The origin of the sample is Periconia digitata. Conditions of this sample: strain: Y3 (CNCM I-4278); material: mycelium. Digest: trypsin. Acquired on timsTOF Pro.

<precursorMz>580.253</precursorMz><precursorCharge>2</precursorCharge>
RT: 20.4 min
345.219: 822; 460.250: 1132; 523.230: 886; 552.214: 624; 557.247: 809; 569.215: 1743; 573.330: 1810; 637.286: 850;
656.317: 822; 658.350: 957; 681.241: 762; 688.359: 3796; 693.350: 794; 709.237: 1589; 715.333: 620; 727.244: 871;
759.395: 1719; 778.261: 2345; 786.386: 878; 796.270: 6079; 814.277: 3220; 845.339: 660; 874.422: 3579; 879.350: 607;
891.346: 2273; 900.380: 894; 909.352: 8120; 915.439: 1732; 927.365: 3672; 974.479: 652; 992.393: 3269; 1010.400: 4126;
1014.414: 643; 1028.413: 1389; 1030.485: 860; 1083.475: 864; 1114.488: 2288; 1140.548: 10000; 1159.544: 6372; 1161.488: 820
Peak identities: 786.386 (y7) | 915.439 (y8 +E) | 1030.485 (y9 +D) | 727.244 (b6) | 814.277 (b7 +S) | 927.365 (b8 +I) | 1028.413 (b9 +T) | 709.237 (b6-H2O) | 796.270 (b7-H2O) | 909.352 (b8-H2O) | 1010.400 (b9-H2O)
Assignment: EDEESHSITL
ID confidence: almost certain
Modifications: none | Calculated mass: 1158.5041 Da | Share of listed intensity explained: 38% | Bonds covered: 7 of 9 | Measured neutral mass: 1158.491 Da | Order not shown by the fragments: E4-H6